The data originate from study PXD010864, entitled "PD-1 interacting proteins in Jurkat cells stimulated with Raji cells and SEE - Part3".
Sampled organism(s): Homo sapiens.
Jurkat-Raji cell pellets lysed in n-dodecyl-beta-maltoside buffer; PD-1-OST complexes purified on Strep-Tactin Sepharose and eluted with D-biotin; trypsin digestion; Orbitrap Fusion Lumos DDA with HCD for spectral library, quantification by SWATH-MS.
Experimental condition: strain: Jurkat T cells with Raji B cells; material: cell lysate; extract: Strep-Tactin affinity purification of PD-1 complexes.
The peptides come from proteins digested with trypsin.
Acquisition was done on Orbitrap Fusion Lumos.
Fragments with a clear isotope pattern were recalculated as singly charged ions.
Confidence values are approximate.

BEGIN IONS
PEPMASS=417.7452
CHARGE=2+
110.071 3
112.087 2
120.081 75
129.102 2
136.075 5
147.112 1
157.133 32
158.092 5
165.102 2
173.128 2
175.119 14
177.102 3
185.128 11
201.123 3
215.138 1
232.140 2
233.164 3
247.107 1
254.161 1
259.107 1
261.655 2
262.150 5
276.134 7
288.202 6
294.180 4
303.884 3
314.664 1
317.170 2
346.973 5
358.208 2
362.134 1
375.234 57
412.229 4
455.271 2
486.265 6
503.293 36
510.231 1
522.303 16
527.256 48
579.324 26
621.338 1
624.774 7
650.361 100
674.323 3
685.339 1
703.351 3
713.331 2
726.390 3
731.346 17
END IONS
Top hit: ALFQLSR (prob. 99%)
Molecular formula: C38H63N11O10
Monoisotopic mass: 833.4759 Da
Error: -0.1 ppm
Matched intensity: 66%
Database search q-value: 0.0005
Protein: Protein unc-45 homolog A (UNC45A, Q9H3U1)
Location: 573-579
Neutral mass: 833.476 Da
Order taken from the database: A1-L2
Fragment assignments: 650.361 (y5+); 120.081 (F immonium); 375.234 (y3+); 503.293 (y4+); 157.133 (a2+); 175.119 (y1+); 185.128 (b2+); 276.134 (internal-FQ); 486.265 (y4-NH3+); 262.150 (y2+); 158.092 (y1-NH3+); 201.123 (internal-LS); 173.128 (internal-LS-CO); 358.208 (y3-NH3+); 317.170 (y5-NH3++); 112.087 (R-NH3 immonium)